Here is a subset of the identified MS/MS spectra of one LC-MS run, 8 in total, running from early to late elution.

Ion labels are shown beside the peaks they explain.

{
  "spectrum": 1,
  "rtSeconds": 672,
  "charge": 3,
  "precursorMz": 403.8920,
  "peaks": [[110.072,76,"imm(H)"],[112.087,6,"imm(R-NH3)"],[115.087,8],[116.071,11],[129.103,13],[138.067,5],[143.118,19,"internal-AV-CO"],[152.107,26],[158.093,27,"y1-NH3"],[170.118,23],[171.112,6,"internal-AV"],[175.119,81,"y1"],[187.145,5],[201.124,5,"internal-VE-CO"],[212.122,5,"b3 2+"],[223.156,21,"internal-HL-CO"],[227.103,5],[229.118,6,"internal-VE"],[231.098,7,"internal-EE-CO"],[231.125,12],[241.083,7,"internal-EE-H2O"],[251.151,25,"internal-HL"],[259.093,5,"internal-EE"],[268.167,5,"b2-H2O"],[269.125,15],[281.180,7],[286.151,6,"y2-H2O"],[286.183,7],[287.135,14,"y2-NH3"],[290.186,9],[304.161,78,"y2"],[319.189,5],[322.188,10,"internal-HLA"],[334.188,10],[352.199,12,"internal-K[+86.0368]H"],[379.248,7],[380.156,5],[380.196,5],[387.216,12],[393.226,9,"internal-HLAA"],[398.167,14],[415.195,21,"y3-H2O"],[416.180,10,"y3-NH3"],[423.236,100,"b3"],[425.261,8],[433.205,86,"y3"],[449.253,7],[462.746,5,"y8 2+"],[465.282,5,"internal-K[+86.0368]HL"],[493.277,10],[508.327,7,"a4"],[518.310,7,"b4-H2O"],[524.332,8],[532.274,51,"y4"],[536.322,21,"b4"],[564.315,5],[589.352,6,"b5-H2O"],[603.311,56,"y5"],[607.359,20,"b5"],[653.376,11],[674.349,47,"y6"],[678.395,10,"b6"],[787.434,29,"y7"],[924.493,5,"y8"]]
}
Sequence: AK[+86.0368]HLAAVEER, 90%
Error: +2.3 ppm; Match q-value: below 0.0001; Order taken from the database: A1-K2

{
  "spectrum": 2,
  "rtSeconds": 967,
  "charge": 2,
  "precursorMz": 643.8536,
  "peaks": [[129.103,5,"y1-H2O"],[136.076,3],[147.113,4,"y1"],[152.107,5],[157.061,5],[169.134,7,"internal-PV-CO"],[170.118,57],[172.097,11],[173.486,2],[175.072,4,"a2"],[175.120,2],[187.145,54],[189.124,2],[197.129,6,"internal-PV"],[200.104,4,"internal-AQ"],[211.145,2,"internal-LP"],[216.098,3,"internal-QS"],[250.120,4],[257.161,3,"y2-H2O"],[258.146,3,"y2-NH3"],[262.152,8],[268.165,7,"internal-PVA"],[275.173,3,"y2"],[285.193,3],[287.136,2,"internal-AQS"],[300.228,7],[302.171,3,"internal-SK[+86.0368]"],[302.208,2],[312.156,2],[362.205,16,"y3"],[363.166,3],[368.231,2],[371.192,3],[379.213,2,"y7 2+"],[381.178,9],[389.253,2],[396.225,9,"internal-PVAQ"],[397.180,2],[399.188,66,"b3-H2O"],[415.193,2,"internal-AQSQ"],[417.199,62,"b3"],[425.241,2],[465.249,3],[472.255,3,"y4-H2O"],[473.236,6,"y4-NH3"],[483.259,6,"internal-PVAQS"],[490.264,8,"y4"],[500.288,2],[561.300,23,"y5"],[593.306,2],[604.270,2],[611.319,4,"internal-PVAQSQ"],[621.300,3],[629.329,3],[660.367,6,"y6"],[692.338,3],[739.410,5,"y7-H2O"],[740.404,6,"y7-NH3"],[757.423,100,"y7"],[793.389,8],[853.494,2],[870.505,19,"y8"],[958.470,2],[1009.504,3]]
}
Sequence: DSK[+86.0368]LPVAQSQK, 90%
Error: +3.8 ppm; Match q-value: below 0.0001; Source protein: MICOS complex subunit Mic60 (Immt, Q8CAQ8); Species: Mus musculus; Order taken from the database: D1-K3

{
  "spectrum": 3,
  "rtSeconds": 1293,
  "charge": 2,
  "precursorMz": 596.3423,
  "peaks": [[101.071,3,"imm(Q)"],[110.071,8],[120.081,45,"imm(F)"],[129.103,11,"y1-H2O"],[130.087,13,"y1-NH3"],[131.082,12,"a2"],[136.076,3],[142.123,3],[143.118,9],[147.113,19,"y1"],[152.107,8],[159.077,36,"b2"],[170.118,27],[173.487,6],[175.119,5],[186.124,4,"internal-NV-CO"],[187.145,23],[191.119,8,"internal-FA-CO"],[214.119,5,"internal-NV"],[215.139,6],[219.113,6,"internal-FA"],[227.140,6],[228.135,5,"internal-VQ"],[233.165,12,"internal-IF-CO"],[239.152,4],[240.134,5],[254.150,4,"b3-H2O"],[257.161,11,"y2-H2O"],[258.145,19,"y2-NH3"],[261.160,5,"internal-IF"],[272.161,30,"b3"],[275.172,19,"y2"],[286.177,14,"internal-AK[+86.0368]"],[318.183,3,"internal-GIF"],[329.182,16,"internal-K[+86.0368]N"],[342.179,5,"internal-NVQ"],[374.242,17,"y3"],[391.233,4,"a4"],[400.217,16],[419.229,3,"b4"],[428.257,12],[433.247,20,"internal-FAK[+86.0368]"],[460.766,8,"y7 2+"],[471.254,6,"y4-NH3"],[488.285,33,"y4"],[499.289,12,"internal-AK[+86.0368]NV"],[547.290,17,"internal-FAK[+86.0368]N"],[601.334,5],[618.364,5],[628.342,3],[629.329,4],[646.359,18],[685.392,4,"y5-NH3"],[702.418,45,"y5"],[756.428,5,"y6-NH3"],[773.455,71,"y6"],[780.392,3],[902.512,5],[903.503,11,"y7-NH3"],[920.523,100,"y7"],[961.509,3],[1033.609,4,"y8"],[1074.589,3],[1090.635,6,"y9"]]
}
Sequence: TGIFAK[+86.0368]NVQK, 90%
Error: +3.5 ppm; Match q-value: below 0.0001; Source protein: Amphiphysin (Amph, Q7TQF7); Species: Mus musculus; Order taken from the database: none

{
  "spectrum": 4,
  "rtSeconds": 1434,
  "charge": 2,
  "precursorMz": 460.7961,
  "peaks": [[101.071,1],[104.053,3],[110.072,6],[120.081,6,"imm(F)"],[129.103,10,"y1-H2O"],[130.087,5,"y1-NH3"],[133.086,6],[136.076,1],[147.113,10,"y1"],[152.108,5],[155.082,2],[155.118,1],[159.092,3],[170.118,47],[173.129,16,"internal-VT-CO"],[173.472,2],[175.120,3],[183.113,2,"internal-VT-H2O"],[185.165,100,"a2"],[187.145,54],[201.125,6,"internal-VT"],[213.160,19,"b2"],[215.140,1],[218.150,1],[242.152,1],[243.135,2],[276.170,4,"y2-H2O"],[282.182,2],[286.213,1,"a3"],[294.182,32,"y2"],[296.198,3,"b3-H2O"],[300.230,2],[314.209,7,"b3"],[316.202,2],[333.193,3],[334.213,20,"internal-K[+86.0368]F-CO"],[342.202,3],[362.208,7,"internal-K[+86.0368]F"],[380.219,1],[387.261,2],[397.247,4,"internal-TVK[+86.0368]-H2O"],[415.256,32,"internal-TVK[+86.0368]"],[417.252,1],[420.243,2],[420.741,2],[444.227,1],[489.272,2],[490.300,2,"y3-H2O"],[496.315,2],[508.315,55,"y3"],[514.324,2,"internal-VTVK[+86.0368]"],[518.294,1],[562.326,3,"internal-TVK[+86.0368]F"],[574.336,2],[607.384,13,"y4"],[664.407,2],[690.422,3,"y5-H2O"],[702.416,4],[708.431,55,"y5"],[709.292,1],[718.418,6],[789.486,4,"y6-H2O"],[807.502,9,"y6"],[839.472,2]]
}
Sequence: LVTVK[+86.0368]FK, 90%
Error: +3.7 ppm; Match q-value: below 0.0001; Source protein: Phosphatidylinositol transfer protein alpha isoform (Pitpna, P53810); Species: Mus musculus; Order taken from the database: none

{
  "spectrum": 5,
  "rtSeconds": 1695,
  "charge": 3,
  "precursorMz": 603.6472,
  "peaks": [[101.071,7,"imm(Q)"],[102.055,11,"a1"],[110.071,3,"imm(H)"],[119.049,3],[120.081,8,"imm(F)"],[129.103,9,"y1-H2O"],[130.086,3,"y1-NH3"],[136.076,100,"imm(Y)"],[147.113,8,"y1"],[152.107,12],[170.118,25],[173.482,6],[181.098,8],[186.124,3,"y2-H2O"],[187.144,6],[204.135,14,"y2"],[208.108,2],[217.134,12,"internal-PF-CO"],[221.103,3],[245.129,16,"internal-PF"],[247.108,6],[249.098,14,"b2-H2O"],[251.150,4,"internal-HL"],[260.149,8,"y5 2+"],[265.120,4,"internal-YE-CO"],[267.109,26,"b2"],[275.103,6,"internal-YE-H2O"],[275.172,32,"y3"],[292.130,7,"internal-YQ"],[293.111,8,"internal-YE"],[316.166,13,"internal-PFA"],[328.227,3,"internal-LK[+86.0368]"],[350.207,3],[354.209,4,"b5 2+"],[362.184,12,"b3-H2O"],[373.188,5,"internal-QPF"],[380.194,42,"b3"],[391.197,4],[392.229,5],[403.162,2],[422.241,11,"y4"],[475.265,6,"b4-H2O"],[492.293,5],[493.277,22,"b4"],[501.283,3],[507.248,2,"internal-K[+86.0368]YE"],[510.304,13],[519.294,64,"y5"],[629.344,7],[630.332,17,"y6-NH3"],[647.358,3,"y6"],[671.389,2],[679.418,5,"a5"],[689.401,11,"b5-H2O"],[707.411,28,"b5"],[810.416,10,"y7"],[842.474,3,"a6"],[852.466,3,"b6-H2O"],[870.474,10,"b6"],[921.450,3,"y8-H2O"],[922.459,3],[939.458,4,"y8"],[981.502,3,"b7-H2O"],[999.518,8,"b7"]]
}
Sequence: EHLLK[+86.0368]YEYQPFAGK, 90%
Error: +2.9 ppm; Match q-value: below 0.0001; Source protein: WD repeat-containing protein 1 (Wdr1, O88342); Species: Mus musculus; Order taken from the database: E1-H2

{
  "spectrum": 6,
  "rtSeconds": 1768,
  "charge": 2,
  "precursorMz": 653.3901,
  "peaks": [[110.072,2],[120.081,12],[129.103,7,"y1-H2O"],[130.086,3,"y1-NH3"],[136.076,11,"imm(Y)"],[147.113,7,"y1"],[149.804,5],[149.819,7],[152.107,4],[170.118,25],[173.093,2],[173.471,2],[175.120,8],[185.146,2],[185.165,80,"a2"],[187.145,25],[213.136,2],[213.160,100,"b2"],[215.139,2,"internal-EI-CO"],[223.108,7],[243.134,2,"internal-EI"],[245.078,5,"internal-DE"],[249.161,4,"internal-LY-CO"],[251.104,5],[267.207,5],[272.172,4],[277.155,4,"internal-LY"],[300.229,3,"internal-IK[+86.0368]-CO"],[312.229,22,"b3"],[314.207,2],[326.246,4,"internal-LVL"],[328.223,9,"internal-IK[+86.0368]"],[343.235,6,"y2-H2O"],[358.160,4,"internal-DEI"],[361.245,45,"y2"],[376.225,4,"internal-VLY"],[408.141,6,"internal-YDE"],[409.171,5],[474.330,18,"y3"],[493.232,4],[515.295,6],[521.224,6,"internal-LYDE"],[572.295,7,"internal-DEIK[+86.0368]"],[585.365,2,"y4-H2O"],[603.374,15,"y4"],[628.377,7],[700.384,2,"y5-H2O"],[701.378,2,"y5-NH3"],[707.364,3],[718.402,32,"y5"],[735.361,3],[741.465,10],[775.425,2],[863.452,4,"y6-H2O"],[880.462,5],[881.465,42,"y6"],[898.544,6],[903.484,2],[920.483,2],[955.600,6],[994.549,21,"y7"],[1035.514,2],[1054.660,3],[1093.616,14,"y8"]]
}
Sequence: VLVLYDEIK[+86.0368]K, 90%
Error: +5.0 ppm; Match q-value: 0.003; Order taken from the database: V1-L2

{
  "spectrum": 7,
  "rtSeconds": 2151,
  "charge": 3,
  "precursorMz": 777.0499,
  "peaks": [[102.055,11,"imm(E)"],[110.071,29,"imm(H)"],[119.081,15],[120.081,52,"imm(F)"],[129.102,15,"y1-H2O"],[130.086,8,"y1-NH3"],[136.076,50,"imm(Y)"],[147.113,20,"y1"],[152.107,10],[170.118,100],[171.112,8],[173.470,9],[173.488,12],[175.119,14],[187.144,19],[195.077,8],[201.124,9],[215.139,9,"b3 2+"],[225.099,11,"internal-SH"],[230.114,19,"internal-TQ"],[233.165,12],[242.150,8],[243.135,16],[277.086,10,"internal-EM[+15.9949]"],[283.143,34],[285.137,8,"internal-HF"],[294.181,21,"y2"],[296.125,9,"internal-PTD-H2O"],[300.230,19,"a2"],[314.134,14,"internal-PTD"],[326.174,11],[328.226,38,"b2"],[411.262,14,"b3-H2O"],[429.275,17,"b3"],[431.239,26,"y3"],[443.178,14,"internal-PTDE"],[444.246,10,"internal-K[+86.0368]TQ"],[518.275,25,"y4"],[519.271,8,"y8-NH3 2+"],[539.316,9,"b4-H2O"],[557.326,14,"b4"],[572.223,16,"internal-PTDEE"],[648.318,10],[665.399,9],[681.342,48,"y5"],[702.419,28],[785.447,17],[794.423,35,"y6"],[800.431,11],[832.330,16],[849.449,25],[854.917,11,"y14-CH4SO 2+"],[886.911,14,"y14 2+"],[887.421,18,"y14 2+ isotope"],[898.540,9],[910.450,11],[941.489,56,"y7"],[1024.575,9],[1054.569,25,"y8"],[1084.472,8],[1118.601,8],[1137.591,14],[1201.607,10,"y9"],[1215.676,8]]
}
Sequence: LK[+86.0368]TQPTDEEM[+15.9949]LFIYSHFK, 90%
Error: -3.0 ppm; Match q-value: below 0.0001; Source protein: Acyl-CoA-binding protein (Dbi, P31786); Species: Mus musculus; Order taken from the database: L1-K2, P5-E9

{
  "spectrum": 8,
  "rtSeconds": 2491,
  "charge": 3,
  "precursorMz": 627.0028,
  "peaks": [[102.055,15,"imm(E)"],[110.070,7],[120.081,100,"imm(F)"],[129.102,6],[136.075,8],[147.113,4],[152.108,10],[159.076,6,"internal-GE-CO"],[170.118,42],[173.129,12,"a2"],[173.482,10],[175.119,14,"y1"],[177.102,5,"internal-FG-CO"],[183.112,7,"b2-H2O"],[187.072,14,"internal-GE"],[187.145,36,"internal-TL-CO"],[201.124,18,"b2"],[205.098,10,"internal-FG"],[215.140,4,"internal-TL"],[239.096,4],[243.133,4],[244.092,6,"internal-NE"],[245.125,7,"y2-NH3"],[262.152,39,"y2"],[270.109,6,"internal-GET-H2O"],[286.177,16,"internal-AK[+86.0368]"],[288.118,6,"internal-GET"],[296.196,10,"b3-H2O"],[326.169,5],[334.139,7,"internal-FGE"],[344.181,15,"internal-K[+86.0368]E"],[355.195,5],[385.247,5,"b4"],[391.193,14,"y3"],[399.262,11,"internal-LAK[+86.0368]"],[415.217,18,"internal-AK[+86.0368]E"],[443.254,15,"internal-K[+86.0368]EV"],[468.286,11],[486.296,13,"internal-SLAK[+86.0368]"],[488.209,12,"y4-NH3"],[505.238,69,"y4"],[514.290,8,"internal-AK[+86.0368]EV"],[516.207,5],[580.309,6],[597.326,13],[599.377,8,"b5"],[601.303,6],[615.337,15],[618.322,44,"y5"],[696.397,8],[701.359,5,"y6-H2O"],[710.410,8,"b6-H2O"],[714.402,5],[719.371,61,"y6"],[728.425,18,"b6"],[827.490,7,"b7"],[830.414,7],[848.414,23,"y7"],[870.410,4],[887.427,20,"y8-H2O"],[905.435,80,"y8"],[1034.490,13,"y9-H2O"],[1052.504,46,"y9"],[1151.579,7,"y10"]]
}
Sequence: ISLAK[+86.0368]EVFGETLNESR, 90%
Error: +7.0 ppm; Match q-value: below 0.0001; Source protein: BTB/POZ domain-containing protein KCTD16 (Kctd16, Q5DTY9); Species: Mus musculus; Order taken from the database: I1-S2, L3-A4

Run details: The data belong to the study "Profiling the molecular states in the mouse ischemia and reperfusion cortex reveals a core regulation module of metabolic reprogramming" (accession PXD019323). Species of origin: Mus musculus. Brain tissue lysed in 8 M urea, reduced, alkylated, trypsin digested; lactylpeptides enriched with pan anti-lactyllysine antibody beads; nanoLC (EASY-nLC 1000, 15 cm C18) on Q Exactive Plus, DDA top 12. Protease for the digest: trypsin. How were the spectra acquired? On Q Exactive Plus, using HCD.